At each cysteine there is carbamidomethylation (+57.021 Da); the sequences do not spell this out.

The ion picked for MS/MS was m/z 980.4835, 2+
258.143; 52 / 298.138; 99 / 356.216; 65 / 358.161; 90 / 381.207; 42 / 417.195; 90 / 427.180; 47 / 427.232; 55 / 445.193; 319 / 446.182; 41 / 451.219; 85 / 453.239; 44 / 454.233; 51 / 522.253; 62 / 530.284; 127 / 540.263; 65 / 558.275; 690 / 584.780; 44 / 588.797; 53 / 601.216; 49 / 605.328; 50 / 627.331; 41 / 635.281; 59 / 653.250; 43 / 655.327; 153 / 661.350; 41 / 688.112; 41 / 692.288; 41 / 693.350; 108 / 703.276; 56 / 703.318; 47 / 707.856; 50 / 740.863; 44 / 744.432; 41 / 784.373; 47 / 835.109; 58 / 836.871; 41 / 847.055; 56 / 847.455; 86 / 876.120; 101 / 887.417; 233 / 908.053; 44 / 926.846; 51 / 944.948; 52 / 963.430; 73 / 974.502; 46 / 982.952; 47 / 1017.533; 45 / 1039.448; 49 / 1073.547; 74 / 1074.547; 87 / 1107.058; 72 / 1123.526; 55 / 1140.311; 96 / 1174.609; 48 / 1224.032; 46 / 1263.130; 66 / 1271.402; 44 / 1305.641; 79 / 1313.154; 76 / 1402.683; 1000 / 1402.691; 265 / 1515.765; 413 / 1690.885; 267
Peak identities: {"558.275": "b5", "1515.765": "y13", "445.193": "b4", "1402.691": "y12", "887.417": "b8", "655.327": "b6", "530.284": "a5", "298.138": "b3-H2O", "417.195": "a4", "1074.547": "y9 iso1", "847.455": "y7", "1305.641": "y11", "1073.547": "y9", "356.216": "internal LEL", "540.263": "b5-H2O", "605.328": "y5", "1174.609": "y10", "427.180": "b4-H2O", "627.331": "a6"}
Best candidate: DSLELPMTPEELLSETR
Confidence in the match: about even
Not ruled out: DSLELPMTPEELISETR (about even)

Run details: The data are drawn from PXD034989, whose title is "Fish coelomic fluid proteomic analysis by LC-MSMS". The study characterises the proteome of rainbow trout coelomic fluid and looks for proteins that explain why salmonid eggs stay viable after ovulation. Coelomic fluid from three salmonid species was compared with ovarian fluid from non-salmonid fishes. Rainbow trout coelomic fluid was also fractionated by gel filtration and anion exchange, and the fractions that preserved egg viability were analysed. The digest was prepared with trypsin. Instrument | timsTOF Pro.